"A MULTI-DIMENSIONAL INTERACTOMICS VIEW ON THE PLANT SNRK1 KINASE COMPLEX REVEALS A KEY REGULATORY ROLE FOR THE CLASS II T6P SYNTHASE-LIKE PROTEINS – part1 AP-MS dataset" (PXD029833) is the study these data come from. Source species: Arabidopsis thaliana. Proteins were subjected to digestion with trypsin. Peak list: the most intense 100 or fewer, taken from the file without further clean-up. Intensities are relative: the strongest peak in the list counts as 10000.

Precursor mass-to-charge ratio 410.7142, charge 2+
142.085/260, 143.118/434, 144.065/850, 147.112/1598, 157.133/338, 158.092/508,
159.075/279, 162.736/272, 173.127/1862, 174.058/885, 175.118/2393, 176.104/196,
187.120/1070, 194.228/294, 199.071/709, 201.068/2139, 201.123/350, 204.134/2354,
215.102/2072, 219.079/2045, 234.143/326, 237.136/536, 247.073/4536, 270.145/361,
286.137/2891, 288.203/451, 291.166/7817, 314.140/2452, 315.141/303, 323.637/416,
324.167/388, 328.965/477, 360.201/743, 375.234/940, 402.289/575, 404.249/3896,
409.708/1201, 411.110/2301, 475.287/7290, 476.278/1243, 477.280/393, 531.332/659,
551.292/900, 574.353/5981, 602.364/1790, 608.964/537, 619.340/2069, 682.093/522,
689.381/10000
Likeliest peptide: MDVALSGK
Est. probability: 99%
Other candidates: none
Mods: none
Matched intensity: 64%
Cleavages seen: 7 of 7
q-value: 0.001
Specificity: one end was not made by the enzyme
Residues whose order the peaks leave open: none
Annotation: 147.112: y1, 173.127: internal LS-CO, 201.123: internal LS, 204.134: y2, 215.102: internal DV, 219.079: a2, 247.073: b2, 286.137: internal DVA, 291.166: y3, 404.249: y4, 475.287: y5, 574.353: y6, 689.381: y7